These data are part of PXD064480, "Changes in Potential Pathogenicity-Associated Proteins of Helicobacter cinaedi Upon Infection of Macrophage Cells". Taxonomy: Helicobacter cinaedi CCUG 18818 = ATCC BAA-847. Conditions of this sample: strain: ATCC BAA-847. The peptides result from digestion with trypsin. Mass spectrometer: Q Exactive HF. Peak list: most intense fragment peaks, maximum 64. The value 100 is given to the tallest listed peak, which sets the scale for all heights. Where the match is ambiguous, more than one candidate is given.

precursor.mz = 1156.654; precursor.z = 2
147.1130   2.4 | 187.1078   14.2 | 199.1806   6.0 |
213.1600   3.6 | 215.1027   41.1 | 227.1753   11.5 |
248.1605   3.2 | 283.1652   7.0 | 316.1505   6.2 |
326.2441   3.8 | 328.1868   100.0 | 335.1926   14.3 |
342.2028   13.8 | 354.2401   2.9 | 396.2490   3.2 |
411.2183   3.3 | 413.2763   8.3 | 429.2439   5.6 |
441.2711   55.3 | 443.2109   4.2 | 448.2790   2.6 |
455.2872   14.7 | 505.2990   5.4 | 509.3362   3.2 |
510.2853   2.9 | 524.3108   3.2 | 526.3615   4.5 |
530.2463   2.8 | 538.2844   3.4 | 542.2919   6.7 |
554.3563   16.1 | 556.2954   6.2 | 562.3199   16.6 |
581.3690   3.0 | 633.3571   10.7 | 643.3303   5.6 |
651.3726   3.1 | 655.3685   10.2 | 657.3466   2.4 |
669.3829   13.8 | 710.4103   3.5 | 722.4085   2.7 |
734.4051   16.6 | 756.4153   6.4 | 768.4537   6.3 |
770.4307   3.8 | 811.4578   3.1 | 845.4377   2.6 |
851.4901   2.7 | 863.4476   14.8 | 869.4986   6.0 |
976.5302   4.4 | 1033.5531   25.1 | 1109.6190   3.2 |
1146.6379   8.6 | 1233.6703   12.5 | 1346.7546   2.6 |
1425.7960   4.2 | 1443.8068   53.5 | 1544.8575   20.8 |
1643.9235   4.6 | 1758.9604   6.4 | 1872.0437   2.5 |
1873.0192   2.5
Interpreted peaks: 147.1130: y1, 248.1605: y2, 335.1926: y3, 448.2790: y4, 505.2990: y5, 562.3199: y6, 633.3571: y7, 734.4051: y8, 863.4476: y9, 976.5302: y10, 1033.5531: y11, 1146.6379: y12, 1233.6703: y13, 1346.7546: y14, 1443.8068: y15, 722.4085: y15++, 1544.8575: y16, 1643.9235: y17, 1758.9604: y18, 1872.0437: y19, 215.1027: b2, 328.1868: b3, 441.2711: b4, 554.3563: b5, 669.3829: b6, 768.4537: b7, 869.4986: b8, 845.4377: y9-H2O, 1425.7960: y15-H2O, 651.3726: b6-H2O, 851.4901: b8-H2O, 187.1078: a2, 413.2763: a4, 526.3615: a5, 199.1806: int LL-CO, 213.1600: int VL, 227.1753: int LL, 316.1505: int DVT, 326.2441: int VLL, 342.2028: int LLD, 455.2872: int LLLD, 581.3690: int PLSLGI
Sequence: DVLLLDVTPLSLGIETAGGISTK
ID confidence: near certain, 99%
Modifications: none | Calculated mass: 2311.2886 Da | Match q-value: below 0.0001 | Protein match: Chaperone protein DnaK (dnaK, A0AAI8MM49) | Position in protein: 382-404 | Taxon: Helicobacter cinaedi | Measured neutral mass: 2311.293 Da | Order taken from the database: D1-V2